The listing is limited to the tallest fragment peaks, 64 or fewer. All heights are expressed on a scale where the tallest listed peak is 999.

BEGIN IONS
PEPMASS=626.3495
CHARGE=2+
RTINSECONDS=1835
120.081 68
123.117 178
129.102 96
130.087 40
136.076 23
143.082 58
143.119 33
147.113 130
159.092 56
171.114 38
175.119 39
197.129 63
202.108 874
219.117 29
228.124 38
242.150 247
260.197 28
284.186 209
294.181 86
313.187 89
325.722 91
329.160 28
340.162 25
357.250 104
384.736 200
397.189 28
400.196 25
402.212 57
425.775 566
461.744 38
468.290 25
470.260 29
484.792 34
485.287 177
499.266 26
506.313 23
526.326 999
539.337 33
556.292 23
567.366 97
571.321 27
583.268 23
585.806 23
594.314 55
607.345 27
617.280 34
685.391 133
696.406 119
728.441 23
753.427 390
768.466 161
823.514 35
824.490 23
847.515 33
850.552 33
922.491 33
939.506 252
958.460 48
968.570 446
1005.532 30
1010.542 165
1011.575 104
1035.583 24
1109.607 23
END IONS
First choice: AAVAWGPNQPLK - very strong, 99%
Modifications: none; Elemental formula: C58H90N16O15; Theoretical neutral mass: 1250.6772 Da; Bond coverage: 8 of 11; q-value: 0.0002
Fragment annotation:
| m/z | ion |
|---|---|
| 753.427 | y7 |
| 939.506 | y8 |
| 242.150 | b3 |
| 1010.542 | y9 |
| 147.113 | y1 |
| 696.406 | y6 |
| 357.250 | y3 |
| 129.102 | y1-H2O |
| 313.187 | b4 |
| 143.082 | b2 |
| 159.092 | Imm-W |
| 130.087 | y1-NH3 |
| 461.744 | y8-NH3++ |
| 470.260 | y8++ |
| 260.197 | y2 |
| 499.266 | b5 |
| 340.162 | internal-PNQ |
| 556.292 | b6 |
| 1109.607 | y10 |

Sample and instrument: Digest: trypsin. Setup: LTQ Orbitrap Elite, HCD.